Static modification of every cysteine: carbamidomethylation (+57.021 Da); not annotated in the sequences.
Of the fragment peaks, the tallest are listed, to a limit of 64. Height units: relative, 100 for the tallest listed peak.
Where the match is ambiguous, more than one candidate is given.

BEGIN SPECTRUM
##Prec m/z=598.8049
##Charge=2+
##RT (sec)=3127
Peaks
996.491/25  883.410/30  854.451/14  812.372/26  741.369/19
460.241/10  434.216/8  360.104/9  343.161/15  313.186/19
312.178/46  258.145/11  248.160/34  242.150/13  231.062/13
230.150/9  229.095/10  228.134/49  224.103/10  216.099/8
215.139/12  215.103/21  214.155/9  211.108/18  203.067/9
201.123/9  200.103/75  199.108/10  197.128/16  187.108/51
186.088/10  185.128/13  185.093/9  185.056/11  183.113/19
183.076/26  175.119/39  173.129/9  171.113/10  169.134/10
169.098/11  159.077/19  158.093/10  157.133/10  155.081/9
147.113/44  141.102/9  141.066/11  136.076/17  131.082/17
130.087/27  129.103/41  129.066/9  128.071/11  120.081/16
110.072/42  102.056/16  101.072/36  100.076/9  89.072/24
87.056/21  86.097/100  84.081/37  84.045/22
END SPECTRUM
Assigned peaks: immonium Q-17 84.045, immonium L/I 86.097, immonium N 87.056, immonium Q 101.072, immonium H 110.072, y1-17 158.093, y1 175.119, a2 187.108, b2 215.103, y2 312.178, b3 343.161, y6 741.369, y7 854.451
Assignment: DVQLNSLDHR
ID confidence: 80%
Other possibilities: AQLASQYMQR picked at isotope +1 [5%]; other [15%]
More than one peptide fits the precursor and some of the fragments.
Neutral mass: 1195.595 Da

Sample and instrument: Organisms in this study: Caenorhabditis elegans and Homo sapiens. Cleavage enzyme: trypsin. Acquisition: HCD on Q Exactive HF.